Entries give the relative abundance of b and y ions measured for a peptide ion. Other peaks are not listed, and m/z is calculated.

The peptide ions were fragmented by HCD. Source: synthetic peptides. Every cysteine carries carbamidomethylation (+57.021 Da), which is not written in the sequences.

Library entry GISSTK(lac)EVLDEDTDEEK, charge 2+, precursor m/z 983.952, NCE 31
Peak: 147.113, Intensity: 29 [y1]
Peak: 171.113, Intensity: 50 [b2]
Peak: 258.145, Intensity: 34 [b3]
Peak: 276.155, Intensity: 7 [y2]
Peak: 405.198, Intensity: 15 [y3]
Peak: 446.225, Intensity: 1 [b5]
Peak: 494.271, Intensity: 1 [b9^2+]
Peak: 520.225, Intensity: 19 [y4]
Peak: 621.273, Intensity: 47 [y5]
Peak: 646.341, Intensity: 3 [b6]
Peak: 736.300, Intensity: 24 [y6]
Peak: 761.344, Intensity: 7 [y12^2+]
Peak: 775.383, Intensity: 1 [b7]
Peak: 781.857, Intensity: 6 [b14^2+]
Peak: 865.342, Intensity: 42 [y7]
Peak: 874.452, Intensity: 3 [b8]
Peak: 980.369, Intensity: 85 [y8]
Peak: 1093.453, Intensity: 100 [y9]
Peak: 1192.522, Intensity: 77 [y10]
Peak: 1231.605, Intensity: 6 [b11]
Peak: 1321.564, Intensity: 72 [y11]
Peak: 1521.680, Intensity: 34 [y12]
Peak: 1796.792, Intensity: 6 [y15]

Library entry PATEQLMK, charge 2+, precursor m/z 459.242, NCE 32
Peak: 147.113, Intensity: 91 [y1]
Peak: 169.097, Intensity: 73 [b2]
Peak: 270.145, Intensity: 10 [b3]
Peak: 278.153, Intensity: 26 [y2]
Peak: 375.197, Intensity: 2 [y6^2+]
Peak: 391.237, Intensity: 10 [y3]
Peak: 399.187, Intensity: 20 [b4]
Peak: 410.715, Intensity: 1 [y7^2+]
Peak: 519.296, Intensity: 17 [y4]
Peak: 527.246, Intensity: 21 [b5]
Peak: 640.330, Intensity: 17 [b6]
Peak: 749.386, Intensity: 86 [y6]
Peak: 771.371, Intensity: 2 [b7]
Peak: 820.423, Intensity: 100 [y7]

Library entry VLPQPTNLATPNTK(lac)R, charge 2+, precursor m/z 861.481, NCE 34
Peak: 175.119, Intensity: 9 [y1]
Peak: 213.160, Intensity: 3 [b2]
Peak: 375.235, Intensity: 2 [y2]
Peak: 642.849, Intensity: 13 [y11^2+]
Peak: 687.378, Intensity: 25 [y5]
Peak: 755.405, Intensity: 7 [y13^2+]
Peak: 788.426, Intensity: 17 [y6]
Peak: 859.463, Intensity: 27 [y7]
Peak: 972.547, Intensity: 9 [y8]
Peak: 1086.590, Intensity: 12 [y9]
Peak: 1187.638, Intensity: 7 [y10]
Peak: 1284.691, Intensity: 100 [y11]
Peak: 1412.749, Intensity: 4 [y12]
Peak: 1509.802, Intensity: 9 [y13]

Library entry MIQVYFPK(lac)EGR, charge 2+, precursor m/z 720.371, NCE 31
Peak: 175.119, Intensity: 10 [y1]
Peak: 232.140, Intensity: 12 [y2]
Peak: 245.132, Intensity: 27 [b2]
Peak: 329.680, Intensity: 6 [y5^2+]
Peak: 361.183, Intensity: 4 [y3]
Peak: 373.190, Intensity: 76 [b3]
Peak: 403.214, Intensity: 3 [y6^2+]
Peak: 472.259, Intensity: 10 [b4]
Peak: 561.299, Intensity: 2 [y4]
Peak: 635.322, Intensity: 1 [b5]
Peak: 658.352, Intensity: 78 [y5]
Peak: 805.420, Intensity: 58 [y6]
Peak: 879.443, Intensity: 1 [b7]
Peak: 968.484, Intensity: 100 [y7]
Peak: 1067.552, Intensity: 41 [y8]
Peak: 1195.611, Intensity: 25 [y9]